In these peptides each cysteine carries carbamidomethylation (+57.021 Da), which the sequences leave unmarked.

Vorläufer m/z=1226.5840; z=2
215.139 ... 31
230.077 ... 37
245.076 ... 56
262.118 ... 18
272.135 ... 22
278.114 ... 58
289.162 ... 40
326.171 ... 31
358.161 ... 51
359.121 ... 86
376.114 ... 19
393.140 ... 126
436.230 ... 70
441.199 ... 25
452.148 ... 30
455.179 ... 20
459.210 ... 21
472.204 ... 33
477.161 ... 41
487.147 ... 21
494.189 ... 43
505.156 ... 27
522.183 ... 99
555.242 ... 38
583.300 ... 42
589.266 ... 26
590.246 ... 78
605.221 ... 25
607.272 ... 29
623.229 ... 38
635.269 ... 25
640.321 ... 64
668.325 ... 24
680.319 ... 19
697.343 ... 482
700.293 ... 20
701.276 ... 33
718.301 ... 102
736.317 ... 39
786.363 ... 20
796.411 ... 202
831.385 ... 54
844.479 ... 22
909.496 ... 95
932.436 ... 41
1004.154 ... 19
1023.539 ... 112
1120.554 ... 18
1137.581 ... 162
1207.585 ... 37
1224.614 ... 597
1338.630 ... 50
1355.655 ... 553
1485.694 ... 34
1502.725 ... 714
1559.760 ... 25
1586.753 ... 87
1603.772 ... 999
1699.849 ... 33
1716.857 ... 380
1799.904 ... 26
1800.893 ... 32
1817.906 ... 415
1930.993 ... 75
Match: YNDELTLTFMSNNLVGGFFNR (high, 99%)
Formula: C110H162N28O34S
Theoretical neutral mass: 2451.1529 Da
Explained intensity: 92%
Bonds covered: 18 of 20
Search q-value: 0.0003
Precursor neutral mass: 2451.153 Da
Residues whose order the peaks leave open: Y1-N2, N20-R21
Annotation: 1603.772 y14, 1502.725 y13, 1224.614 y11, 1355.655 y12, 697.343 y6, 1817.906 y16, 1716.857 y15, 796.411 y7, 1137.581 y10, 393.140 b3, 1023.539 y9, 718.301 b6-H2O, 522.183 b4, 909.496 y8, 1586.753 y14-NH3, 359.121 internal-NDE, 1930.993 y17, 436.230 y3, 640.321 y5, 278.114 b2, 245.076 internal-DE, 831.385 b7-H2O, 358.161 internal-DEL, 1338.630 y12-NH3, 494.189 a4, 583.300 y4, 932.436 b8-H2O, 289.162 y2, 736.317 b6, 230.077 internal-ND, 1207.585 y11-NH3, 1485.694 y13-NH3, 472.204 internal-NDEL, 1800.893 y16-NH3, 215.139 internal-LT, 607.272 a5, 505.156 b4-NH3, 1799.904 y16-H2O, 635.269 b5, 272.135 y2-NH3, 459.210 internal-DELT, 680.319 y6-NH3, 376.114 b3-NH3, 262.118 internal-FN, 1120.554 y10-NH3

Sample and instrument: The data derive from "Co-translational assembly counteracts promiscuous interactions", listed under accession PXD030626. Sample organism: Saccharomyces cerevisiae. Recorded for this sample: material: affinity pull-down eluate. Digest: trypsin. These spectra were measured on Orbitrap Fusion Lumos. Processing: isotope clusters collapsed and converted to charge 1; other peaks left as measured.